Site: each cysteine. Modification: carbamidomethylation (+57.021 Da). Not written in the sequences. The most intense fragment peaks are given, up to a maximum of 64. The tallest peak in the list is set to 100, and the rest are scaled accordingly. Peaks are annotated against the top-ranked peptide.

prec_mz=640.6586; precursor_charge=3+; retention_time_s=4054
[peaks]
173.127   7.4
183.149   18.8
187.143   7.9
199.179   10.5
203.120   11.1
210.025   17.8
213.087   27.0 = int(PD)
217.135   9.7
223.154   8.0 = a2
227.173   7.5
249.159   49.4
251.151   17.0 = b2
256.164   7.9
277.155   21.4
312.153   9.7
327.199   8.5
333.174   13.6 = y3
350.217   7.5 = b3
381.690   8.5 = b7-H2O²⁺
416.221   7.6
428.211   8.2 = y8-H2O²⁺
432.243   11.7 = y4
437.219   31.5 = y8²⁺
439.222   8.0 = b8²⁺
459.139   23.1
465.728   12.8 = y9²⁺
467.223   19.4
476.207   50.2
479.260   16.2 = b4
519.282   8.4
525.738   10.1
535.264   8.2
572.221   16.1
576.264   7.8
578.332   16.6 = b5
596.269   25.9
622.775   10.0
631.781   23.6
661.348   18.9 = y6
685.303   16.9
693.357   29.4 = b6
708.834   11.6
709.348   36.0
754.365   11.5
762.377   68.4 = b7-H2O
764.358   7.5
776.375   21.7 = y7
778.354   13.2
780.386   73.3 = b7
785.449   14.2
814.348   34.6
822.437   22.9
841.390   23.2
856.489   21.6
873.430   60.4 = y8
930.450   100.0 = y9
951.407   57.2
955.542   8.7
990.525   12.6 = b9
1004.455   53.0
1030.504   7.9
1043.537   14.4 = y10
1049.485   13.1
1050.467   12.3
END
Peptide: HLVEVDSPIGPDTQVGEK 99%
Molecular formula: C83H134N22O30; Theoretical neutral mass: 1918.9636 Da; Error: -5.0 ppm; Explained intensity: 43%; Measured neutral mass: 1918.954 Da

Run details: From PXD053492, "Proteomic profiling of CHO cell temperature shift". In terms of species, the sample is from Cricetulus griseus. Conditions of this sample: strain: CHO-K1 (monoclonal antibody producing); material: cells; medium: SFM-II; treatment: temperature shift to 31 °C. Protease: trypsin. Data were collected with HCD fragmentation on Orbitrap Eclipse.